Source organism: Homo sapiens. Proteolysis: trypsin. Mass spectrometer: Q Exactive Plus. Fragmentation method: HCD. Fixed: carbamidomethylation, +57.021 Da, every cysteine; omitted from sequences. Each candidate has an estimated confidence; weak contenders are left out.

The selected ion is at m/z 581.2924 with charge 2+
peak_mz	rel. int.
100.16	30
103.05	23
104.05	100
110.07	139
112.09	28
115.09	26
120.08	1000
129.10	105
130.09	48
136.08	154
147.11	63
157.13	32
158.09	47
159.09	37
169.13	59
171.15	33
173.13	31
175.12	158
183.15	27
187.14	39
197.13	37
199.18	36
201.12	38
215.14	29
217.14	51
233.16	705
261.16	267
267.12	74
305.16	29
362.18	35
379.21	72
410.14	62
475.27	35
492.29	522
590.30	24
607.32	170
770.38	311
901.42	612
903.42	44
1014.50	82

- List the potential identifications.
  FLMYDLGFR
Match probability: 99%

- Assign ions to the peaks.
  * 104.05 = Imm-M
* 112.09 = Imm-R-NH3
* 120.08 = Imm-F
* 136.08 = Imm-Y
* 158.09 = y1-NH3
* 175.12 = y1
* 233.16 = a2
* 261.16 = b2
* 305.16 = y2-NH3
* 362.18 = y3-NH3
* 379.21 = y3
* 410.14 = internal-MYD
* 475.27 = y4-NH3
* 492.29 = y4
* 590.30 = y5-NH3
* 607.32 = y5
* 770.38 = y6
* 901.42 = y7
* 1014.50 = y8

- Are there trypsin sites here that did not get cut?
  No missed cleavages.